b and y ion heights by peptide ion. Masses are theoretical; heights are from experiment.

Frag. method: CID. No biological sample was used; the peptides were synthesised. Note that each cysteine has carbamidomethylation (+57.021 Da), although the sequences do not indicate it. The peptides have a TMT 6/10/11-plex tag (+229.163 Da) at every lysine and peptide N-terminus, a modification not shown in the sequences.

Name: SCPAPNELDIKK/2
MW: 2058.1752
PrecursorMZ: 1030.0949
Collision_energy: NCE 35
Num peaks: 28
317.202 50 b1
376.276 100 y1
477.233 250 b2
574.286 40 b3
602.389 60 y6++
645.323 280 b4
707.937 210 y8++
733.534 160 y2
742.376 20 b5
743.456 70 y9++
791.982 330 y10++
842.461 150 b11++
846.618 999 y3
856.418 60 b6
871.997 160 y11++
961.645 170 y4
985.461 230 b7
1074.729 220 y5
1098.545 110 b8
1203.771 40 y6
1213.572 829 b9
1317.814 30 y7
1326.656 90 b10
1414.867 519 y8
1485.904 60 y9
1582.957 380 y10
1683.914 90 b11
1742.988 80 y11

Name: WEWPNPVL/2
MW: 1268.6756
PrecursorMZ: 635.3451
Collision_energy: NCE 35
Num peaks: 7
328.223 318 y3
416.250 45 b1
539.319 318 y5
545.292 136 b2
725.398 136 y6
731.371 500 b3
942.467 999 b5

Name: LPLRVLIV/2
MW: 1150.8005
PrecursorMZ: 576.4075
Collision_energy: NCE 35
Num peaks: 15
231.170 40 y2
343.254 420 b1
344.254 50 y3
355.250 160 b4++
404.784 70 b5++
440.307 20 b2
461.326 360 b6++
517.868 709 b7++
553.391 110 b3
599.424 20 y5
712.508 10 y6
808.561 20 b5
809.561 999 y7
921.645 60 b6
1034.729 20 b7

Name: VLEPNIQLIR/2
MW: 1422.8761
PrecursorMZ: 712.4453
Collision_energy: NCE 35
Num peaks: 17
288.203 10 y2
329.239 320 b1
401.287 20 y3
442.323 260 b2
529.346 30 y4
571.365 799 b3
642.430 30 y5
668.418 20 b4
756.473 20 y6
782.461 240 b5
853.525 999 y7
895.545 110 b6
982.568 240 y8
1023.604 130 b7
1095.652 589 y9
1136.688 110 b8
1249.772 130 b9